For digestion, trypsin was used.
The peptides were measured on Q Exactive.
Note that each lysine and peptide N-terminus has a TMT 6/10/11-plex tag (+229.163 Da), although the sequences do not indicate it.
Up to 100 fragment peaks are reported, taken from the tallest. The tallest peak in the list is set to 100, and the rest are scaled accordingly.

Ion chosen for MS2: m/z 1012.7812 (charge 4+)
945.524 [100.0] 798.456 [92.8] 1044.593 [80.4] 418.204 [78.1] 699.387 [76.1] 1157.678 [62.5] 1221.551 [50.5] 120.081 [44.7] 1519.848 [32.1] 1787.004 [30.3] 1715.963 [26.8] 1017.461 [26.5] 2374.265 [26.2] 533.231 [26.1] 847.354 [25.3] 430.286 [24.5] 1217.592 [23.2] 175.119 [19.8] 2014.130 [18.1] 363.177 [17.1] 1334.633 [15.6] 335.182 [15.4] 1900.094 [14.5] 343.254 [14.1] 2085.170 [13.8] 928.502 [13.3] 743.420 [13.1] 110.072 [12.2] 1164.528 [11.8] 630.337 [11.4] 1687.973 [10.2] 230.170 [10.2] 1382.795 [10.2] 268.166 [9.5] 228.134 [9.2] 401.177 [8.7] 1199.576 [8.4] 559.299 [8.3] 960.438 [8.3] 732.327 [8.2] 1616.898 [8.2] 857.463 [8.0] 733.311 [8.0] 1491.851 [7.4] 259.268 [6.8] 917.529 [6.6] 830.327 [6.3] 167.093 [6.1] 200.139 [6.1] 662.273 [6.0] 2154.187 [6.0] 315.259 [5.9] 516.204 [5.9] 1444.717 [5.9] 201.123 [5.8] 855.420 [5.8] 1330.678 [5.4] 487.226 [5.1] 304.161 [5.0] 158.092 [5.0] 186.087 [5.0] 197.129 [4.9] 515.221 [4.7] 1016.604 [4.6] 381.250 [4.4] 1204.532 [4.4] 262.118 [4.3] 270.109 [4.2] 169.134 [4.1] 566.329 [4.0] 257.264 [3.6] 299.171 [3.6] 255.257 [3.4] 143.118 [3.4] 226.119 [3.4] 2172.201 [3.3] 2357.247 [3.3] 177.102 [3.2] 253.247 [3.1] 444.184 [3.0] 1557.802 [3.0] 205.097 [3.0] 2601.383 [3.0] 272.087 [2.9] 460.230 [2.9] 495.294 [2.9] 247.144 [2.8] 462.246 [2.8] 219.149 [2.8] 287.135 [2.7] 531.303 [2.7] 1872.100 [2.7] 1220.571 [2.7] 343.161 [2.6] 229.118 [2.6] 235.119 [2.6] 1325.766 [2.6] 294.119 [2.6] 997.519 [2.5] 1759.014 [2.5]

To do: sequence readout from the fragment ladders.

Converting the precursor at m/z 1012.7812 (4+) to neutral mass gives 4047.096 Da.

y series | from C-terminus | start H2O + H+ (19.018):
y1 175.119: +156.101 = R
y2 304.161: +129.042 = E
y3 418.204: +114.043 = N
y4 533.231: +115.027 = tentatively D
y5 662.273: +129.042 = E
y6 733.311: +71.038 = A
y7 847.354: +114.043 = N
y8 960.438: +113.084 = L/I
y9 1017.461: +57.023 = G
y10 1164.528: +147.067 = F
y11 1221.551: +57.023 = G
y12 1334.633: +113.082 = L/I
How far from the last y ion to MH+? 2713.47 = a gap, not read here

With a proton (1.007) as the starting point, the b ladder from the N-terminus reads:
b1 343.254: +342.247 = L/I with the terminal +229.16
b2 430.286: +87.032 = S
b? 699.387: +269.101 = a gap, not read here
b? 798.456: +99.069 = V
b? 945.524: +147.068 = F
b? 1044.593: +99.069 = V
b? 1157.678: +113.085 = L/I
b? 1325.766: +168.088 = a gap, perhaps A + P
b? 1382.795: +57.029 = G
b? 1519.848: +137.053 = H
b? 1616.898: +97.050 = P
b? 1715.963: +99.065 = V
b? 1787.004: +71.041 = A
b? 1900.094: +113.090 = L/I
b? 2014.130: +114.036 = N
b? 2085.170: +71.040 = A
b? 2172.201: +87.031 = S
b? 2374.265: +202.064 = a gap, perhaps A + M, or C + V, or D + S
b? 2601.383: +227.118 = a gap, perhaps L/I + N, or Q + V

Given the precursor mass, the b ion at 2601.383 and the y ion at 1334.633 break bonds that are 113.09 apart: L/I

That gives LS{269.101}VFVL{168.088}GHPVALNAS{202.064}{227.118}LLGFGLNAE{115.027}NER; these steps do not settle the rest. Each L may be isoleucine.

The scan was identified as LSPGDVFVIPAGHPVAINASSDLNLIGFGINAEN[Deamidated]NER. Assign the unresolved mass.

PGD accounts for the 269.101 gap (calc. 269.101).
PA accounts for the 168.088 gap (calc. 168.090).
SD accounts for the 202.064 gap (calc. 202.059).
LN accounts for the 227.118 gap (calc. 227.127).
N[Deamidated] accounts for the 115.027 gap (calc. 115.027).
Calculated mass 4047.090 Da; observed 4047.096 Da.

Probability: 0.98
Peak labels: 110.072 -> imm H, 120.081 -> imm F, 158.092 -> y1-17, 169.134 -> int(PV-28), 175.119 -> y1, 177.102 -> int(GF-28), 186.087 -> int(NA), 197.129 -> int(PV), 200.139 -> int(IN-28), 201.123 -> int(DL-28), 205.097 -> int(GF), 219.149 -> int(VF-28), 226.119 -> int(PAG), 228.134 -> int(IN), 229.118 -> int(DL), 230.170 -> whole tag, 235.119 -> int(HP), 247.144 -> int(VF), 262.118 -> int(GFG), 268.166 -> int(PVA), 270.109 -> int(PGD), 287.135 -> y2-17, 299.171 -> int(AIN), 304.161 -> y2, 315.259 -> a1, 343.161 -> int(DLN), 343.254 -> b1, 363.177 -> int(PAGH), 381.250 -> int(VIPA), 401.177 -> y3-17, 418.204 -> y3, 430.286 -> b2, 460.230 -> int(PAGHP), 495.294 -> int(PVAIN), 515.221 -> y4-18, 516.204 -> y4-17, 533.231 -> y4, 559.299 -> int(PAGHPV), 566.329 -> int(PVAINA), 662.273 -> y5, 699.387 -> b5, 733.311 -> y6, 798.456 -> b6, 830.327 -> y7-17, 847.354 -> y7, 917.529 -> a7, 945.524 -> b7, 960.438 -> y8, 1016.604 -> a8, 1017.461 -> y9, 1044.593 -> b8, 1157.678 -> b9, 1164.528 -> y10, 1204.532 -> y11-17, 1221.551 -> y11, 1325.766 -> b11, 1334.633 -> y12, 1382.795 -> b12, 1491.851 -> a13, 1519.848 -> b13, 1616.898 -> b14, 1687.973 -> a15, 1715.963 -> b15, 1759.014 -> a16, 1787.004 -> b16, 1872.100 -> a17, 1900.094 -> b17, 2014.130 -> b18, 2085.170 -> b19, 2154.187 -> b20-18, 2172.201 -> b20, 2357.247 -> b22-17, 2374.265 -> b22, 2601.383 -> b24